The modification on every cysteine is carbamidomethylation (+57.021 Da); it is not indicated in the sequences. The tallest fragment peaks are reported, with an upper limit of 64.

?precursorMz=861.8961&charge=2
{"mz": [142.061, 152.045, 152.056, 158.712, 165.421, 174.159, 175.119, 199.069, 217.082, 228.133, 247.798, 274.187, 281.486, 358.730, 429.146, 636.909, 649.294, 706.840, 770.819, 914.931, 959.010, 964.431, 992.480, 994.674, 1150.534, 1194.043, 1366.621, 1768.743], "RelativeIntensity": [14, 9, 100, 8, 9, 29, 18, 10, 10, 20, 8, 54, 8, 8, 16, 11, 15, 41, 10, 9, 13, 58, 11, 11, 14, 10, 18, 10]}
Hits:
* INESESVESVMEDVR: very strong
Monoisotopic mass: 1721.7778 Da
Share of listed intensity explained: 36%
Bond coverage: 7 of 14
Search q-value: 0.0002
Protein match: Gamma-tubulin interacting protein 2 (gip-2, G5EF84)
Position in protein: 322-336
Species: Caenorhabditis elegans
Stretches of unproven order: I1-N2, S4-E5, S6-V7, E8-V10, M11-D13
Assigned peaks: [(964.431, "y8"), (274.187, "y2"), (228.133, "b2"), (175.119, "y1"), (1366.621, "y12"), (649.294, "y5"), (1150.534, "y10")]

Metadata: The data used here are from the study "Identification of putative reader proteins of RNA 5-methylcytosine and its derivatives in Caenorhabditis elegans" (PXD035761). Material from Caenorhabditis elegans was analysed. The sample: material: whole worm lysate, RNA bait pulldown; time: gravid adult; medium: NGM plates with E. coli HB101. For digestion, trypsin was used. Instrument: Q Exactive. Processing: isotope clusters collapsed and converted to charge 1; other peaks left as measured.